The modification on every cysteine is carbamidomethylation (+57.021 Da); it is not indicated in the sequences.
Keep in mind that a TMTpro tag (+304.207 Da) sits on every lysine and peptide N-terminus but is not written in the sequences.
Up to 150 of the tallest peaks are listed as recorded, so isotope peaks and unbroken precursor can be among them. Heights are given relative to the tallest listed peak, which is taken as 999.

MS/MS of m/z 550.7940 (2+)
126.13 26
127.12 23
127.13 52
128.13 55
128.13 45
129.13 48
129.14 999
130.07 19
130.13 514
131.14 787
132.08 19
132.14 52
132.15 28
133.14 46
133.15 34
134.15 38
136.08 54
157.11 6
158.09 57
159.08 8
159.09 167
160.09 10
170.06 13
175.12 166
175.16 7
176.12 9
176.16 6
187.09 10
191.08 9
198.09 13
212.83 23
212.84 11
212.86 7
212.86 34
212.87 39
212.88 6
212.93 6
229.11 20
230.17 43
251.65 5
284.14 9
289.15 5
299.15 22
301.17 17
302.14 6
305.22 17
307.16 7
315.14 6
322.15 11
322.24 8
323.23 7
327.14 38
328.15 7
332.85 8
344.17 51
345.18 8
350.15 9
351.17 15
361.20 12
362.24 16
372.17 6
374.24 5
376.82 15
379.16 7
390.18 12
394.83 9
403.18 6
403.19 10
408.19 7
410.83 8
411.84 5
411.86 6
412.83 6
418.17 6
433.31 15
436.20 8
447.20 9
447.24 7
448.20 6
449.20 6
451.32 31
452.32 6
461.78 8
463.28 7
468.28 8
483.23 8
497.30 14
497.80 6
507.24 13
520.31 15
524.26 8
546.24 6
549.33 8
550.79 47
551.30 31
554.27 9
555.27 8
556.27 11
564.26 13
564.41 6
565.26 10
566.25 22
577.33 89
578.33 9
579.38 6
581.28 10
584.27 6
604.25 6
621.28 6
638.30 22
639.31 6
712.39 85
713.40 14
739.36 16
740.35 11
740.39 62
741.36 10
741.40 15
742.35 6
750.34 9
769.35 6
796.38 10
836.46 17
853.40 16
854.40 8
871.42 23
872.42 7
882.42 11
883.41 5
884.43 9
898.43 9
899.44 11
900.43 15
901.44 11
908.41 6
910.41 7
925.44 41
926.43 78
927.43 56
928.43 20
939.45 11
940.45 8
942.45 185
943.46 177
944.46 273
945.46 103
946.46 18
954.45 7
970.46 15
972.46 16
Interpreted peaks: 175.12 y1 +R | 361.20 y2 +W | 524.26 y3 +Y | 581.28 y4 +G | 638.30 y5 +G | 739.36 y6 +T | 362.24 b1 +G | 463.28 b2 +T | 520.31 b3 +G | 577.33 b4 +G | 740.39 b5 +Y | 157.11 y1-H2O | 158.09 y1-NH3 | 344.17 y2-NH3 | 507.24 y3-NH3 | 564.26 y4-NH3 | 621.28 y5-NH3 | 549.33 a4 | 712.39 a5 | 550.79 p 2+ | 379.16 int. TGGY | 136.08 imm. Y | 159.09 imm. W | 305.22 whole tag | 126.13 tag reporter | 127.12 tag reporter | 127.13 tag reporter | 128.13 tag reporter | 128.13 tag reporter | 129.13 tag reporter | 129.14 tag reporter | 130.13 tag reporter | 131.14 tag reporter | 132.14 tag reporter | 132.15 tag reporter | 133.14 tag reporter | 133.15 tag reporter | 134.15 tag reporter | 160.09 imm. W 13C | 176.12 y1 13C | 345.18 y2-NH3 13C | 551.30 p 2+ 13C | 565.26 y4-NH3 13C | 578.33 b4 13C | 639.31 y5 13C | 713.40 a5 13C | 740.35 y6 13C | 741.36 y6 13C2 | 741.40 b5 13C
Putative peptide: GTGGYWR - very strong
Modifications: only the fixed ones | Measured neutral mass: 1099.573 Da

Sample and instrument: The analysed material came from Rattus norvegicus. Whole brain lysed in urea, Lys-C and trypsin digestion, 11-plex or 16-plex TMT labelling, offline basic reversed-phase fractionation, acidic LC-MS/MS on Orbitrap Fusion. Recorded for this sample: material: whole brain. Proteins were proteolysed with trypsin. Note that the data were acquired on Orbitrap Fusion with HCD fragmentation.